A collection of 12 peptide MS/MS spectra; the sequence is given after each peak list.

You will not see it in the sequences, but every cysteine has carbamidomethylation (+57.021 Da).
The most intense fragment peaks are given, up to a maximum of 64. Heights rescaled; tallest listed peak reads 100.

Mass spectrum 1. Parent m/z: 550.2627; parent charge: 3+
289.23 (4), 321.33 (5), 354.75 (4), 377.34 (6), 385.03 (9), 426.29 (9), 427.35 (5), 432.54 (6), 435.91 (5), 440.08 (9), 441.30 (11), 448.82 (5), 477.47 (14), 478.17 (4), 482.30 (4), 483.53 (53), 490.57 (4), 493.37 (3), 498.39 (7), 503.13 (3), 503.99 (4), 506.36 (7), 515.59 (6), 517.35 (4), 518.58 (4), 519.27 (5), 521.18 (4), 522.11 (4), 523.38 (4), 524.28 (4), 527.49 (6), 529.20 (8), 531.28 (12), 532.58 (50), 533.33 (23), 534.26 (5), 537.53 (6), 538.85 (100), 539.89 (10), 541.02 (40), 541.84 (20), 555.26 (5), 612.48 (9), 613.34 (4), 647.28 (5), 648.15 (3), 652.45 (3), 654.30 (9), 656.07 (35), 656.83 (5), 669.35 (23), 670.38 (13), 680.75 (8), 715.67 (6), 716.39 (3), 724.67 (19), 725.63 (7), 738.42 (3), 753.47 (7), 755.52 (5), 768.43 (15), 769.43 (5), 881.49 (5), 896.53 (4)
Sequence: SNHSEVVQVNEHNR
Estimated confidence: 0.99
Other contenders: nothing close
Monoisotopic mass: 1647.7713 Da
Annotated peaks:
y2	289.23
y3	426.29
y5	669.35
y6	768.43
y6²⁺	385.03
y7	896.53
y8²⁺	498.39
y11²⁺	656.07
y12²⁺	724.67
y12³⁺	483.53
b6	654.30
b7	753.47
b8	881.49
b8²⁺	441.30
b10-H2O²⁺ or y9-H2O²⁺	538.85
y10²⁺ or b11²⁺	612.48
y5 13C	670.38
y6 13C	769.43

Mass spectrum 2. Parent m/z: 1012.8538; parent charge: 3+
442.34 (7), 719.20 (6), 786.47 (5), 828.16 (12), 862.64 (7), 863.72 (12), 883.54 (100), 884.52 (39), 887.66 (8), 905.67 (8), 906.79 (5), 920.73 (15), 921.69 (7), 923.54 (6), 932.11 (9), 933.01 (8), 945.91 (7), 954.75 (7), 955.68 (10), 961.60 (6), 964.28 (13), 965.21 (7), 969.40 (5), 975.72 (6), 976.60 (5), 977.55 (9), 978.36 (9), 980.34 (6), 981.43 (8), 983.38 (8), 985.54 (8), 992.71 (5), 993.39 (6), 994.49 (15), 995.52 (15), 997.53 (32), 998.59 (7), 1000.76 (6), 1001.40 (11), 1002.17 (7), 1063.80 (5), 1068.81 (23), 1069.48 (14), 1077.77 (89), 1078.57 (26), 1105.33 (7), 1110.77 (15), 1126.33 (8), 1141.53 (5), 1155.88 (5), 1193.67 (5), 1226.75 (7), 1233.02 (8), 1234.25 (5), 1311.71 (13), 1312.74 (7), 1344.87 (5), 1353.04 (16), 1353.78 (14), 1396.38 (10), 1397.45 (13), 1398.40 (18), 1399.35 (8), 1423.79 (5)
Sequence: ALEPHEPLPELSPMIANSLNPPQEVSAR
Estimated confidence: 0.90
Other contenders: nothing close
Monoisotopic mass: 3035.5386 Da; Taxon: Magallana gigas
Annotated peaks:
y7	786.47
y8	883.54
y8²⁺	442.34
y9	997.53
y10	1110.77
y12	1311.71
y16²⁺	862.64
b8	887.66
b11	1226.75
b15²⁺	828.16
b16²⁺	863.72
b17²⁺	920.73
b18²⁺	964.28
b20²⁺	1077.77
b21²⁺	1126.33
b25²⁺	1353.04
b26²⁺	1396.38
b20-H2O²⁺	1068.81
y8 13C	884.52
y9 13C	998.59
y12 13C	1312.74

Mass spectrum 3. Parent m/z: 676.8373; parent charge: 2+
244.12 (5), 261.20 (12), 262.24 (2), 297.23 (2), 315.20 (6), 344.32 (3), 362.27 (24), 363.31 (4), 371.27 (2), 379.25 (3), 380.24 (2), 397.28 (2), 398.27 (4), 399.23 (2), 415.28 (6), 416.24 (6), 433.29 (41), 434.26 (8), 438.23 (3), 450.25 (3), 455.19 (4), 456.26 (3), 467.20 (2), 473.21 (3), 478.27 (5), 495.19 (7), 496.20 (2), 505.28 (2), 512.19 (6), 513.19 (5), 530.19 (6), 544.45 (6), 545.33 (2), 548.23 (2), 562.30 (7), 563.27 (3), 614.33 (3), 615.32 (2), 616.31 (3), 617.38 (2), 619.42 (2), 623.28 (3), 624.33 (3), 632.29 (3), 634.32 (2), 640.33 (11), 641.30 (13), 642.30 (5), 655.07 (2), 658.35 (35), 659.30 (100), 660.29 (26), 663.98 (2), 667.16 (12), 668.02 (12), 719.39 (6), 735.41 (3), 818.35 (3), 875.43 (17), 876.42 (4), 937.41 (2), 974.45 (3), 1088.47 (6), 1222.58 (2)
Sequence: TYNVGVDVEQTK
Estimated confidence: 0.90
Other contenders: nothing close
Monoisotopic mass: 1351.6620 Da; Taxon: Magallana gigas
Annotated peaks:
y4	505.28
y6	719.39
y7	818.35
y8	875.43
y8²⁺	438.23
y9	974.45
b3	379.25
b4	478.27
b6	634.32
b3-NH3	362.27
b6-H2O	616.31
a4	450.25
b3-NH3 13C	363.31
y8 13C	876.42

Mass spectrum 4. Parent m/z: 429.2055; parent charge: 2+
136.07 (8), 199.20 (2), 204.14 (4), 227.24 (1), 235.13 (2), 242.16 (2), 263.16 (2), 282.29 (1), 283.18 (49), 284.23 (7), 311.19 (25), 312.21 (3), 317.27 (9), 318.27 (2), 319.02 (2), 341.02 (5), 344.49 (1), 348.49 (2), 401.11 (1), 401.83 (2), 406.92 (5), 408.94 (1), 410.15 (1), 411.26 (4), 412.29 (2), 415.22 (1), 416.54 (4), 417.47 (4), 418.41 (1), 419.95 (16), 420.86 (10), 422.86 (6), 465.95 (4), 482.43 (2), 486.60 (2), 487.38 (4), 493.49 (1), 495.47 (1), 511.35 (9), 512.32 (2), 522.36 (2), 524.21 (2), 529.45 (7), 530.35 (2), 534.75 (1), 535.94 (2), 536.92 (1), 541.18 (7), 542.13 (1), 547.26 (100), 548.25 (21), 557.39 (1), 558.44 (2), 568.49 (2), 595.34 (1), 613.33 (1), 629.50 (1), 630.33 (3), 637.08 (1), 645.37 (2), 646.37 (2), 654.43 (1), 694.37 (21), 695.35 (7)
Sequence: YFDDLGK
Estimated confidence: 0.85
Other contenders: another sequence or form 0.15
Monoisotopic mass: 856.3967 Da
Annotated peaks:
y2	204.14
y3	317.27
y5	547.26
y6	694.37
b2	311.19
b4	541.18
a2	283.18
p-H2O²⁺	419.95
b4 13C	542.13
y5 13C	548.25
y6 13C	695.35

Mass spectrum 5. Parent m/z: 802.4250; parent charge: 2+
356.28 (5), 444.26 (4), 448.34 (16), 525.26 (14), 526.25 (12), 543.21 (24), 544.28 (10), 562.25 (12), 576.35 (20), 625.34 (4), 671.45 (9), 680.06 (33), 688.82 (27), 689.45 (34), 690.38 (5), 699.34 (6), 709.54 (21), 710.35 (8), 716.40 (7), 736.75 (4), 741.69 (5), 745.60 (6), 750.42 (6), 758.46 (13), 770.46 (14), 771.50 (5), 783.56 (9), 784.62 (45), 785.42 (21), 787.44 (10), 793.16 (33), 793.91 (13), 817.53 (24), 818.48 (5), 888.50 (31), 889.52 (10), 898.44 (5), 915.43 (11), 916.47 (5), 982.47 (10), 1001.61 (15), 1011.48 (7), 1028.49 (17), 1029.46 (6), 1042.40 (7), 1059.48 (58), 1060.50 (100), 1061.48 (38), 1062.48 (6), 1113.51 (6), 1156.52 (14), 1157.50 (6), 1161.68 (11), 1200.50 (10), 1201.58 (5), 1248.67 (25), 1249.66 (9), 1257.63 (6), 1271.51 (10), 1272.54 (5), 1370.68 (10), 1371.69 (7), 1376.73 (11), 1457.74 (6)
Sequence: NIQSCLAQLQTLSK
Estimated confidence: 0.99
Other contenders: nothing close
Monoisotopic mass: 1602.8399 Da
Annotated peaks:
y4	448.34
y5	576.35
y6	689.45
y7	817.53
y8	888.50
y9	1001.61
y10	1161.68
y11	1248.67
y12	1376.73
y12²⁺	688.82
y13²⁺	745.60
b3	356.28
b6	716.40
b7	787.44
b8	915.43
b9	1028.49
b10	1156.52
b11	1257.63
b12	1370.68
b13	1457.74
y6-H2O	671.45
y12-H2O²⁺	680.06
b6-NH3	699.34
b8-NH3	898.44
b9-NH3	1011.48
p-H2O²⁺	793.16
y6 13C	690.38
y7 13C	818.48
y8 13C	889.52
b8 13C	916.47
b9 13C	1029.46
b10 13C	1157.50
y11 13C	1249.66
b12 13C	1371.69

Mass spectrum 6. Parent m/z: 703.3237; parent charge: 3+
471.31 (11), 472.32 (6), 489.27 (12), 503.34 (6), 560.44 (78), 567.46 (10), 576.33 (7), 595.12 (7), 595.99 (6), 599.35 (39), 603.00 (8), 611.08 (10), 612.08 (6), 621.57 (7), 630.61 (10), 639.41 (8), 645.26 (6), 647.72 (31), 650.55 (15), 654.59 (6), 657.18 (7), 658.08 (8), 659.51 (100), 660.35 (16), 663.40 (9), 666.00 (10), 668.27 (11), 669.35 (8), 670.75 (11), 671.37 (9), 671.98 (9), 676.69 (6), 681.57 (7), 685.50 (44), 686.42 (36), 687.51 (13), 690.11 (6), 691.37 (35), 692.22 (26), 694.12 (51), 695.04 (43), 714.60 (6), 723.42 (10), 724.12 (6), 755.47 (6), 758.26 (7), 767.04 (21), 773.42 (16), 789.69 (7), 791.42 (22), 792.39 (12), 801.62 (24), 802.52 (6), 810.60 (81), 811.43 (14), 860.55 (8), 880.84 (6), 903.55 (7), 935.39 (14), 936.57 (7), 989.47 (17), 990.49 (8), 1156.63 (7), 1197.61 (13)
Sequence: SSQSVSSGAPTPCSQADISGGK
Estimated confidence: 0.90
Other contenders: nothing close
Monoisotopic mass: 2106.9488 Da
Annotated peaks:
y11²⁺	560.44
y12²⁺	611.08
y13²⁺	659.51
y15²⁺	723.42
y17²⁺	810.60
y19²⁺	903.55
b5	489.27
b7	663.40
b9	791.42
b11	989.47
b18²⁺	880.84
y13-H2O²⁺	650.55
y17-H2O²⁺	801.62
b5-H2O	471.31
b7-H2O	645.26
b9-H2O	773.42
y16²⁺ or b16²⁺	767.04
b9 13C	792.39
b11 13C	990.49

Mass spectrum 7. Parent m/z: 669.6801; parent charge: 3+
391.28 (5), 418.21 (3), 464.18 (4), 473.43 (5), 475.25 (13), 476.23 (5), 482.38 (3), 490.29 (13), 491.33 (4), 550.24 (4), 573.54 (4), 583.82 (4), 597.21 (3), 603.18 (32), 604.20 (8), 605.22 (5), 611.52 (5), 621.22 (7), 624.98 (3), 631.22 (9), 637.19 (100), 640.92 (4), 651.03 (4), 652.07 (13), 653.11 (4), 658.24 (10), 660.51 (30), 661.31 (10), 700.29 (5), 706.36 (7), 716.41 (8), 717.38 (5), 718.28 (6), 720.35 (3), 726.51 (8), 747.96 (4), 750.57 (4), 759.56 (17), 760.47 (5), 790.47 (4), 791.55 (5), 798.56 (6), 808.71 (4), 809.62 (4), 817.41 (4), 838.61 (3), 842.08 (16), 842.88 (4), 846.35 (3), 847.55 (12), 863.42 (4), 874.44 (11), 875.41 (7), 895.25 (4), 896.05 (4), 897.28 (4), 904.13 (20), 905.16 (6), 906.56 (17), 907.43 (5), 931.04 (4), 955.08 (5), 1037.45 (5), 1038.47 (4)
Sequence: SLLNKTEEEEKTDVPFK
Estimated confidence: 0.99
Other contenders: nothing close
Monoisotopic mass: 2006.0208 Da; Taxon: Magallana gigas
Annotated peaks:
y3	391.28
y4	490.29
y6	706.36
y14²⁺	847.55
y15²⁺	904.13
y15³⁺	603.18
b13²⁺	759.56
y4 13C	491.33

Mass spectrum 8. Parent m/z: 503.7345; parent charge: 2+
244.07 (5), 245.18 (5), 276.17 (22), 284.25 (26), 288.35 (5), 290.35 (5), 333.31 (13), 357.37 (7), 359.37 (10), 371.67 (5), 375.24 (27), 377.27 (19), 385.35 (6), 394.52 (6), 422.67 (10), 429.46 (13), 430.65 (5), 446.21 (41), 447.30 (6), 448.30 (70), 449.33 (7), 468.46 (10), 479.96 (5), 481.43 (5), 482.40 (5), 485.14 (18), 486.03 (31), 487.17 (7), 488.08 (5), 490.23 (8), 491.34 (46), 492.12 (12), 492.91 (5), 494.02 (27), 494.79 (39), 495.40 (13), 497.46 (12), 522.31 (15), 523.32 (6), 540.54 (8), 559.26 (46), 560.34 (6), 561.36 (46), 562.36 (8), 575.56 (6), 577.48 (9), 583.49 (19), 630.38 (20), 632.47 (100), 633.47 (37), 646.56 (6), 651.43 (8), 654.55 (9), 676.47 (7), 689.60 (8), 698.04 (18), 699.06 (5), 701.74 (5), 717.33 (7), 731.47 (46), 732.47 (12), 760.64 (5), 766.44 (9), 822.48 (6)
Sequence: DCVAIASDR
Estimated confidence: 0.99
Other contenders: nothing close
Monoisotopic mass: 1005.4549 Da
Annotated peaks:
y2	290.35
y3	377.27
y4	448.30
y5	561.36
y6	632.47
y7	731.47
b2	276.17
b3	375.24
b4	446.21
b5	559.26
b6	630.38
b7	717.33
p-H2O²⁺	494.79
b4 13C	447.30
y4 13C	449.33
b5 13C	560.34
y5 13C	562.36
y6 13C	633.47
y7 13C	732.47

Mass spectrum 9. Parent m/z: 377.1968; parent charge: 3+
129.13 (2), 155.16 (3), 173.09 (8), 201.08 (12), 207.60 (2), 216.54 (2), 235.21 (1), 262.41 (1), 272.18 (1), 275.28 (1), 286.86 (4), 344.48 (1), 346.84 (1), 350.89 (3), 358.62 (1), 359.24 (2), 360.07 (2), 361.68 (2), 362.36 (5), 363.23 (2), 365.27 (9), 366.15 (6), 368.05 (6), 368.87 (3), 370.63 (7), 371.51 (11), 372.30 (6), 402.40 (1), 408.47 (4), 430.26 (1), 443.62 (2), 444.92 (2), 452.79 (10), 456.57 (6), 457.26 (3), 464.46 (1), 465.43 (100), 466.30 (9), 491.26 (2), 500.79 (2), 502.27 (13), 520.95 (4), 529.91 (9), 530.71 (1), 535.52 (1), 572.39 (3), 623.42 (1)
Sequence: AENDKPLSGAK
Estimated confidence: 0.90
Other contenders: nothing close
Monoisotopic mass: 1128.5775 Da
Annotated peaks:
y4	362.36
y6	572.39
y6²⁺	286.86
y7²⁺	350.89
y8²⁺	408.47
y9²⁺	465.43
y10²⁺	529.91
b2	201.08
a2	173.09
p-H2O³⁺	371.51
y4 13C	363.23

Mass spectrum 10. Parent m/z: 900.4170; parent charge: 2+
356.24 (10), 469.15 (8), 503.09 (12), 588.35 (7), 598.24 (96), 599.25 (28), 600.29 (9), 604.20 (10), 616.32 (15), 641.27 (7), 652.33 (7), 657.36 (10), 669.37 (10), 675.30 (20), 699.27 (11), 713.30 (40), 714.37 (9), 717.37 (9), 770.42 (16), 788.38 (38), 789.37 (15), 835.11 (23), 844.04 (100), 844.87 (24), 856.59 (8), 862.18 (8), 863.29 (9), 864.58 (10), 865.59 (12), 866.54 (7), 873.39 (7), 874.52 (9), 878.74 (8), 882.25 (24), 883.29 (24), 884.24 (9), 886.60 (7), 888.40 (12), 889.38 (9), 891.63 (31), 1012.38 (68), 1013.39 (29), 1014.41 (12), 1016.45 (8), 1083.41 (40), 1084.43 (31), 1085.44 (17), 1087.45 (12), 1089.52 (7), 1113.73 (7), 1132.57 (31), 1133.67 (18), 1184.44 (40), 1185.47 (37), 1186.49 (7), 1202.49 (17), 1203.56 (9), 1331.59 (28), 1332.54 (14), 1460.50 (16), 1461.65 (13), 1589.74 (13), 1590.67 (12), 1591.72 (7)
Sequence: IPEEFTAIWDYMER
Estimated confidence: 0.99
Other contenders: nothing close
Monoisotopic mass: 1798.8236 Da
Annotated peaks:
y4	598.24
y5	713.30
y7	1012.38
y8	1083.41
y9	1184.44
y10	1331.59
y11	1460.50
y12	1589.74
y13²⁺	844.04
b4	469.15
b5	616.32
b6	717.37
b7	788.38
b9	1087.45
b10	1202.49
y6-NH3	882.25
y10-H2O²⁺	657.36
b6-H2O	699.27
b7-H2O	770.42
a5	588.35
a8	873.39
p-H2O²⁺	891.63
y4 13C	599.25
y5 13C	714.37
b7 13C	789.37
y7 13C	1013.39
y8 13C	1084.43
y9 13C	1185.47
b10 13C	1203.56
y10 13C	1332.54
y11 13C	1461.65
y12 13C	1590.67

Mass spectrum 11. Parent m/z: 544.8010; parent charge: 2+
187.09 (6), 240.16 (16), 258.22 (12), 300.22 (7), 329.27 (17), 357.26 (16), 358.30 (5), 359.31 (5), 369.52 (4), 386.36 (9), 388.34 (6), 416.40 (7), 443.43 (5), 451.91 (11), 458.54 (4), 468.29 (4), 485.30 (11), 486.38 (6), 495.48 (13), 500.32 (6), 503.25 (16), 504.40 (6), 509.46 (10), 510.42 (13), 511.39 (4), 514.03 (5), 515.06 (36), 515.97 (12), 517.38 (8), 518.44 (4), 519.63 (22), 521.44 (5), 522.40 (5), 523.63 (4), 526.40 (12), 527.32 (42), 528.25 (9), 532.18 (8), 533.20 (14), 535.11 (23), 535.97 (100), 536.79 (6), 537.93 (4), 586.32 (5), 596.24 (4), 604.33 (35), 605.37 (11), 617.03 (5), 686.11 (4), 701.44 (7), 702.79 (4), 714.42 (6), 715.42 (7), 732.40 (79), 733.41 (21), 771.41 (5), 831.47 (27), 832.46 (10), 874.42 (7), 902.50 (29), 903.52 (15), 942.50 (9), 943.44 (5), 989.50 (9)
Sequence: VSAVQTDLQK
Estimated confidence: 0.99
Other contenders: nothing close
Monoisotopic mass: 1087.5873 Da; Taxon: Magallana gigas
Annotated peaks:
y3	388.34
y4	503.25
y5	604.33
y6	732.40
y7	831.47
y7²⁺	416.40
y8	902.50
y8²⁺	451.91
y9	989.50
y9²⁺	495.48
b2	187.09
b3	258.22
b4	357.26
b5	485.30
b7	701.44
b9	942.50
y6-H2O	714.42
y6-NH3	715.42
b3-H2O	240.16
b5-NH3	468.29
a4	329.27
p-H2O²⁺	535.97
b4 13C	358.30
y4 13C	504.40
y5 13C	605.37
y6 13C	733.41
y7 13C	832.46
y8 13C	903.52
b9 13C	943.44

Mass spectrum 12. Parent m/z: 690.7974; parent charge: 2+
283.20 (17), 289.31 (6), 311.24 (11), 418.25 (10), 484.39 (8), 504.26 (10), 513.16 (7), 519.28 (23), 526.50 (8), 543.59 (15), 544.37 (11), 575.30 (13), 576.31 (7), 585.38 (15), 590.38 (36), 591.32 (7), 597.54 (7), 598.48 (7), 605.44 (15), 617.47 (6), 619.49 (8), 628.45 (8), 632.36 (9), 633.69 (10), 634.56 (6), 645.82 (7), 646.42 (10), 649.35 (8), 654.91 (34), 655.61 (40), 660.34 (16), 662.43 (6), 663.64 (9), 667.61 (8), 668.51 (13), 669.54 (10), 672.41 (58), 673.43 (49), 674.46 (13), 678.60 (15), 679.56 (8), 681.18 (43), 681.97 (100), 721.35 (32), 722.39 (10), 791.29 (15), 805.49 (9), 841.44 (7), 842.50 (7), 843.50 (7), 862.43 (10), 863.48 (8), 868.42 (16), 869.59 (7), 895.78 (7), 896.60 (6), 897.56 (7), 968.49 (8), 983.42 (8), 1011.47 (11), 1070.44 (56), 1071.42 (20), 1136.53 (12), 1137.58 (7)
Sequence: YFSDFMATEGGR
Estimated confidence: 0.99
Other contenders: nothing close
Monoisotopic mass: 1379.5816 Da
Annotated peaks:
y3	289.31
y4	418.25
y5	519.28
y6	590.38
y7	721.35
y8	868.42
y9	983.42
y10	1070.44
b2	311.24
b4	513.16
b5	660.34
b6	791.29
b7	862.43
a2	283.20
a5	632.36
p-H2O²⁺	681.97
y6 13C	591.32
y7 13C	722.39
y8 13C	869.59
y10 13C	1071.42

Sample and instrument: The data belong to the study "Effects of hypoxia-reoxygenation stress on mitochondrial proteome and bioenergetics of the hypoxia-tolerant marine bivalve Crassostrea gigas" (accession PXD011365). organism=Magallana gigas. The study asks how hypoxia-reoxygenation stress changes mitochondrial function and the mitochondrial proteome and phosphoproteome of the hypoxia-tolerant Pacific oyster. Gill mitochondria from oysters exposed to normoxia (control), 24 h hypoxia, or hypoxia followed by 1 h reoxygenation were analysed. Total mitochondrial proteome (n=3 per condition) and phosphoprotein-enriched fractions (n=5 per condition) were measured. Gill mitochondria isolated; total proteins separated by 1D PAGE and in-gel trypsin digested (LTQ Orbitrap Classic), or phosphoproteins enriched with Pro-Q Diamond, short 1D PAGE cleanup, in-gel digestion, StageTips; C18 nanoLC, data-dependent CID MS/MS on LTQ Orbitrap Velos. The peptides come from proteins digested with trypsin. Fragments were measured at unit resolution, so match them within 0.5 m/z.